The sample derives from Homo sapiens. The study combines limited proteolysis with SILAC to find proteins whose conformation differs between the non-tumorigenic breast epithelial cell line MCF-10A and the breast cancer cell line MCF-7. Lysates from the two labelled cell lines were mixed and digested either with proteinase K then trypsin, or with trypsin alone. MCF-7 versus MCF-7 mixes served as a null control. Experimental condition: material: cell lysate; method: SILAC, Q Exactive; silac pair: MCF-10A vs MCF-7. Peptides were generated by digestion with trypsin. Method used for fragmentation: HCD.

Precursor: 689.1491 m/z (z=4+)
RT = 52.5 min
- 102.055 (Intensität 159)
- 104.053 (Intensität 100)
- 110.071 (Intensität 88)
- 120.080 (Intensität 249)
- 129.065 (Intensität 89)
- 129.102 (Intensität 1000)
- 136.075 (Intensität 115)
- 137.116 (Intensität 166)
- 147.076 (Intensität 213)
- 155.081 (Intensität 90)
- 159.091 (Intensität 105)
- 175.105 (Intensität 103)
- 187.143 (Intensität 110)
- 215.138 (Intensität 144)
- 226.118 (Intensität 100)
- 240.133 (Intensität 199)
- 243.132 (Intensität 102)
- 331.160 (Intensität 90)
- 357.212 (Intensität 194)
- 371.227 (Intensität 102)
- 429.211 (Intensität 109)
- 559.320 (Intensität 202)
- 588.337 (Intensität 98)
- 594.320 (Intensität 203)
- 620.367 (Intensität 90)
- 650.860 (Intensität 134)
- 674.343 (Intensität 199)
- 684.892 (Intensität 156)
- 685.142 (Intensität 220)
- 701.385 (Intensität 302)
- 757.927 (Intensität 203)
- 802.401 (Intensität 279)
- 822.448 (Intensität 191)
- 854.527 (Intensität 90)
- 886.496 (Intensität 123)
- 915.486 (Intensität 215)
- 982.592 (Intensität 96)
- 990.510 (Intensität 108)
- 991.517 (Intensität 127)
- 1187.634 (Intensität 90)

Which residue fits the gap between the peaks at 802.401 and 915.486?
They sit 113.085 apart, and that matches leucine or isoleucine (L/I) (residue mass 113.084).

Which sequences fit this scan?
KELKELIQKELTIGSKLQDAEIAR
Estimated confidence: very high, 99%

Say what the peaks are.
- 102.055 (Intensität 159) [immonium E]
- 104.053 (Intensität 100) [unassigned]
- 110.071 (Intensität 88) [unassigned]
- 120.080 (Intensität 249) [unassigned]
- 129.065 (Intensität 89) [unassigned]
- 129.102 (Intensität 1000) [unassigned]
- 136.075 (Intensität 115) [unassigned]
- 137.116 (Intensität 166) [unassigned]
- 147.076 (Intensität 213) [unassigned]
- 155.081 (Intensität 90) [unassigned]
- 159.091 (Intensität 105) [unassigned]
- 175.105 (Intensität 103) [unassigned]
- 187.143 (Intensität 110) [internal LT-CO]
- 215.138 (Intensität 144) [internal LT]
- 226.118 (Intensität 100) [unassigned]
- 240.133 (Intensität 199) [b2-H2O]
- 243.132 (Intensität 102) [internal EL]
- 331.160 (Intensität 90) [unassigned]
- 357.212 (Intensität 194) [unassigned]
- 371.227 (Intensität 102) [b3]
- 429.211 (Intensität 109) [unassigned]
- 559.320 (Intensität 202) [y5]
- 588.337 (Intensität 98) [unassigned]
- 594.320 (Intensität 203) [y11++]
- 620.367 (Intensität 90) [b10++]
- 650.860 (Intensität 134) [y12++]
- 674.343 (Intensität 199) [y6]
- 684.892 (Intensität 156) [precursor-NH3++++]
- 685.142 (Intensität 220) [precursor-NH3++++ isotope]
- 701.385 (Intensität 302) [y13++]
- 757.927 (Intensität 203) [y14++]
- 802.401 (Intensität 279) [y7]
- 822.448 (Intensität 191) [y15++]
- 854.527 (Intensität 90) [b7]
- 886.496 (Intensität 123) [y16++]
- 915.486 (Intensität 215) [y8]
- 982.592 (Intensität 96) [b8]
- 990.510 (Intensität 108) [unassigned]
- 991.517 (Intensität 127) [unassigned]
- 1187.634 (Intensität 90) [y11]